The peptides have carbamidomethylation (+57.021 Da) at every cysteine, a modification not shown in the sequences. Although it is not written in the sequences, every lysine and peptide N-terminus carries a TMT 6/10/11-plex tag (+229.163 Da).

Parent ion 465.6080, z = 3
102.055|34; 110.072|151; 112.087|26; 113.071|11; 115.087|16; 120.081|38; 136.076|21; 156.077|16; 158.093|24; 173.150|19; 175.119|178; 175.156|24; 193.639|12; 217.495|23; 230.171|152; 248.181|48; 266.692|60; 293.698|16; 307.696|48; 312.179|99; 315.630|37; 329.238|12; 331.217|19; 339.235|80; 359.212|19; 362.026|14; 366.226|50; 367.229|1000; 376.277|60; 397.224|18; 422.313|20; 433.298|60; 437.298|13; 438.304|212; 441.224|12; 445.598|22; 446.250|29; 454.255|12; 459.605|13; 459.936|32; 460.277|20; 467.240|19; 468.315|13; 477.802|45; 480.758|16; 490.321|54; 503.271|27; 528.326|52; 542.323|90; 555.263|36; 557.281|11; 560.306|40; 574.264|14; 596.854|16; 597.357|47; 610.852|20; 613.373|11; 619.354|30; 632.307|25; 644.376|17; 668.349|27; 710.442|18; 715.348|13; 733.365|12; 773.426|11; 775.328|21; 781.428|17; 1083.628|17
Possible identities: {"RVEILNEHR": 0.99}
Modifications: only the fixed ones
Elemental formula: C57[13C]4H104N19[15N]O17
Monoisotopic mass: 1393.7993 Da
Precursor mass error: +2.1 ppm
Intensity explained: 32%
Bonds covered: 7 of 8
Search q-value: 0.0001
Stretches of unproven order: V2-E3
Annotation:
m/z 175.119: y1
m/z 312.179: y2
m/z 441.224: y3
m/z 555.263: y4
m/z 668.349: y5
m/z 781.428: y6
m/z 193.639: b1++
m/z 307.696: b3++
m/z 477.802: b6++
m/z 1083.628: b7
m/z 542.323: b7++
m/z 610.852: b8++
m/z 158.093: y1-NH3
m/z 468.315: b2-NH3
m/z 597.357: b3-NH3
m/z 710.442: b4-NH3
m/z 459.605: precursor-H2O+++
m/z 459.936: precursor-NH3+++
m/z 102.055: immonium E
m/z 110.072: immonium H
m/z 112.087: immonium R-NH3
m/z 230.171: tag ion

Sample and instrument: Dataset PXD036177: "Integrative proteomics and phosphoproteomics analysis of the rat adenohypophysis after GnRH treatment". The specimen is from Rattus norvegicus. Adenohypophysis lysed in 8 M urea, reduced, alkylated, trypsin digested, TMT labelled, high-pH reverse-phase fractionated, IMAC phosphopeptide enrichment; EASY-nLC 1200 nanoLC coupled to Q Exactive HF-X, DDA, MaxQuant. Peptides were generated by digestion with trypsin. Peptide fragmentation: HCD.